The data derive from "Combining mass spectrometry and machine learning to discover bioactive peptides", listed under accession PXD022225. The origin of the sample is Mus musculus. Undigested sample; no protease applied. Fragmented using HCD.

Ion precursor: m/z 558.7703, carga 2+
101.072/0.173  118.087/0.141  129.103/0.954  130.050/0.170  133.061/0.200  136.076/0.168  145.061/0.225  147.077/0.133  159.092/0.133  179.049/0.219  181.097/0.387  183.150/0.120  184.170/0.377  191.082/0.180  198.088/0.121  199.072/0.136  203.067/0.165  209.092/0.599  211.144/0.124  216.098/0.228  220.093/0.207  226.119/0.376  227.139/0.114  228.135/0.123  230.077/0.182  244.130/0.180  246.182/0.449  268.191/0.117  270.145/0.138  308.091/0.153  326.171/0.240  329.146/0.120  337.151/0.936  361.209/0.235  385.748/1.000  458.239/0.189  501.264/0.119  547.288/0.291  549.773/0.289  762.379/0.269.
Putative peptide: EPQSQWDKV (confidence 0.99)
Molecular formula: C49H73N13O17
Calculated monoisotopic mass: 1115.5247 Da
Precursor error: +1.2 ppm
Intensity explained: 30%
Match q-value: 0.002
Protein match: Apolipoprotein A-I (Apoa1, Q00623)
Location: 26-34
Neutral mass: 1115.526 Da
Stretches of unproven order: E1-Q3, S4-Q5
Peak assignments:
101.072/0.173[immonium Q]  118.087/0.141[y1]  129.103/0.954[unassigned]  130.050/0.170[unassigned]  133.061/0.200[unassigned]  136.076/0.168[unassigned]  145.061/0.225[unassigned]  147.077/0.133[unassigned]  159.092/0.133[immonium W]  179.049/0.219[unassigned]  181.097/0.387[unassigned]  183.150/0.120[unassigned]  184.170/0.377[unassigned]  191.082/0.180[unassigned]  198.088/0.121[unassigned]  199.072/0.136[unassigned]  203.067/0.165[unassigned]  209.092/0.599[b2-H2O]  211.144/0.124[unassigned]  216.098/0.228[unassigned]  220.093/0.207[unassigned]  226.119/0.376[unassigned]  227.139/0.114[unassigned]  228.135/0.123[unassigned]  230.077/0.182[unassigned]  244.130/0.180[unassigned]  246.182/0.449[y2]  268.191/0.117[unassigned]  270.145/0.138[unassigned]  308.091/0.153[unassigned]  326.171/0.240[unassigned]  329.146/0.120[unassigned]  337.151/0.936[b3-H2O]  361.209/0.235[y3]  385.748/1.000[unassigned]  458.239/0.189[unassigned]  501.264/0.119[unassigned]  547.288/0.291[y4]  549.773/0.289[unassigned]  762.379/0.269[y6].